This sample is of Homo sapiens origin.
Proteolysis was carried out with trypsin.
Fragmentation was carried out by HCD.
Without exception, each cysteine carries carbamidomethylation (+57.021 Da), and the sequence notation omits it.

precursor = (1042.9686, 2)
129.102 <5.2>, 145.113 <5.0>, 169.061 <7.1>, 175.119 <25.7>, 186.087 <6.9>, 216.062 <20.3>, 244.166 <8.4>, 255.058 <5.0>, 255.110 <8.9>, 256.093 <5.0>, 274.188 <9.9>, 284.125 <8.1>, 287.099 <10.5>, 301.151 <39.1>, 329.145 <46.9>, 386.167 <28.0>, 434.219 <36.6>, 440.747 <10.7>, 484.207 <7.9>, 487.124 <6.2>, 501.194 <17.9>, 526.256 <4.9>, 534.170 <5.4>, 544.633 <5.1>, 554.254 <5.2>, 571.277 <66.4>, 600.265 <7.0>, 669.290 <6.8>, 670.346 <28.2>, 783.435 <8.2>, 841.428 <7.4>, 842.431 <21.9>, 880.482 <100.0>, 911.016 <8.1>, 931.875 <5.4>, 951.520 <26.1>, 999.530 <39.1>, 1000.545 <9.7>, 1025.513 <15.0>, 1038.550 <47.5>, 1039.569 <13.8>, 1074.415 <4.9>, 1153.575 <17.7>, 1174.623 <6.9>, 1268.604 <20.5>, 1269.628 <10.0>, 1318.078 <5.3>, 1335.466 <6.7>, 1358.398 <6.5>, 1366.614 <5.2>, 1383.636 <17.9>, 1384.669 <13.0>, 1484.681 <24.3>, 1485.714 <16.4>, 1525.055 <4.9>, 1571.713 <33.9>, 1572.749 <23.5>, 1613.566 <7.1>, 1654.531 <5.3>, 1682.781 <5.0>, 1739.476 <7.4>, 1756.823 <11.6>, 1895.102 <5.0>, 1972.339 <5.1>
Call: [Carbamyl]-GDIGQSTDDDSAPLVHCVR
Chance of being right: 99%
Modified residues: carbamylation on the N-terminus
Calculated monoisotopic mass: 2083.9229 Da
Precursor error: -0.1 ppm
Intensity explained: 61%
Bond coverage: 17 of 18
Protein's organism: Homo sapiens
Ions assigned:
129.102 <5.2> (unassigned), 145.113 <5.0> (unassigned), 169.061 <7.1> (unassigned), 175.119 <25.7> (y1+), 186.087 <6.9> (int. GQ), 216.062 <20.3> (b2+), 244.166 <8.4> (unassigned), 255.058 <5.0> (unassigned), 255.110 <8.9> (unassigned), 256.093 <5.0> (unassigned), 274.188 <9.9> (y2+), 284.125 <8.1> (unassigned), 287.099 <10.5> (unassigned), 301.151 <39.1> (a3+), 329.145 <46.9> (b3+), 386.167 <28.0> (b4+), 434.219 <36.6> (y3+), 440.747 <10.7> (unassigned), 484.207 <7.9> (unassigned), 487.124 <6.2> (unassigned), 501.194 <17.9> (unassigned), 526.256 <4.9> (unassigned), 534.170 <5.4> (unassigned), 544.633 <5.1> (unassigned), 554.254 <5.2> (y4-NH3+), 571.277 <66.4> (y4+), 600.265 <7.0> (unassigned), 669.290 <6.8> (unassigned), 670.346 <28.2> (y5+), 783.435 <8.2> (y6+), 841.428 <7.4> (unassigned), 842.431 <21.9> (unassigned), 880.482 <100.0> (y7+), 911.016 <8.1> (unassigned), 931.875 <5.4> (unassigned), 951.520 <26.1> (y8+), 999.530 <39.1> (unassigned), 1000.545 <9.7> (unassigned), 1025.513 <15.0> (unassigned), 1038.550 <47.5> (y9+), 1039.569 <13.8> (unassigned), 1074.415 <4.9> (unassigned), 1153.575 <17.7> (y10+), 1174.623 <6.9> (unassigned), 1268.604 <20.5> (y11+), 1269.628 <10.0> (unassigned), 1318.078 <5.3> (unassigned), 1335.466 <6.7> (unassigned), 1358.398 <6.5> (unassigned), 1366.614 <5.2> (y12-NH3+), 1383.636 <17.9> (y12+), 1384.669 <13.0> (unassigned), 1484.681 <24.3> (y13+), 1485.714 <16.4> (unassigned), 1525.055 <4.9> (unassigned), 1571.713 <33.9> (y14+), 1572.749 <23.5> (unassigned), 1613.566 <7.1> (unassigned), 1654.531 <5.3> (unassigned), 1682.781 <5.0> (unassigned), 1739.476 <7.4> (unassigned), 1756.823 <11.6> (unassigned), 1895.102 <5.0> (unassigned), 1972.339 <5.1> (unassigned)